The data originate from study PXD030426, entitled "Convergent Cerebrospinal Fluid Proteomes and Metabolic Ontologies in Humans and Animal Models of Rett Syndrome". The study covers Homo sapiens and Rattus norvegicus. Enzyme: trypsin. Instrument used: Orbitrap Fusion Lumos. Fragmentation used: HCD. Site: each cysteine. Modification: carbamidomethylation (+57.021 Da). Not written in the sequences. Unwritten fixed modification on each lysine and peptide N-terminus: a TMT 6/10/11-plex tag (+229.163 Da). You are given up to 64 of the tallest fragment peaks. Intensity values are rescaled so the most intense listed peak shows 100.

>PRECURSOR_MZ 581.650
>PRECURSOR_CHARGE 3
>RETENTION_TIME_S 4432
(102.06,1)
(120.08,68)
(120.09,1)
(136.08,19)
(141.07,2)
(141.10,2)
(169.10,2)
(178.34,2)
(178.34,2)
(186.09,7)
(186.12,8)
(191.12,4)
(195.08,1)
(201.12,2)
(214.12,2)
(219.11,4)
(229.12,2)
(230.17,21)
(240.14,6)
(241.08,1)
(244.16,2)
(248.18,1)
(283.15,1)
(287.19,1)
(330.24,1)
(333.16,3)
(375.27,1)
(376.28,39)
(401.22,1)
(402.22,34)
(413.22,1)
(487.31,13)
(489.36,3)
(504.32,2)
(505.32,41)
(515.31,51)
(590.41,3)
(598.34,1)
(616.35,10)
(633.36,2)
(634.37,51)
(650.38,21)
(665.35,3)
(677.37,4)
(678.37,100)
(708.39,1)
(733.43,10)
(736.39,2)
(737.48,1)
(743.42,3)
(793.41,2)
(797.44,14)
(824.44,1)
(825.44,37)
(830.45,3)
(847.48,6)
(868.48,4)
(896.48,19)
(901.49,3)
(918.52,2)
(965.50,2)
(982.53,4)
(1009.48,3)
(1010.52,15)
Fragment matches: 102.06 -> immonium E; 120.08 -> immonium F; 136.08 -> immonium Y; 186.09 -> internal AN; 186.12 -> internal NV-CO; 191.12 -> internal FA-CO; 201.12 -> internal DL-CO; 214.12 -> internal NV; 219.11 -> internal FA; 229.12 -> internal DL; 230.17 -> whole tag; 244.16 -> y2-H2O^2; 287.19 -> b1; 333.16 -> internal FAN; 376.28 -> y1; 402.22 -> b2; 487.31 -> a3; 505.32 -> y2; 515.31 -> b3; 616.35 -> y3-H2O; 634.37 -> y3; 650.38 -> a4; 678.37 -> b4; 733.43 -> y4; 797.44 -> a5; 825.44 -> b5; 830.45 -> y5-NH3; 847.48 -> y5; 868.48 -> a6; 896.48 -> b6; 901.49 -> y6-NH3; 918.52 -> y6; 982.53 -> a7; 1010.52 -> b7
Assignment: GDLYFANVEEK
Match probability: 0.99
Mods: only the fixed ones; Formula: C74[13C]8H125N15[15N]2O24; Calculated mass: 1741.9292 Da; Precursor neutral mass: 1741.928 Da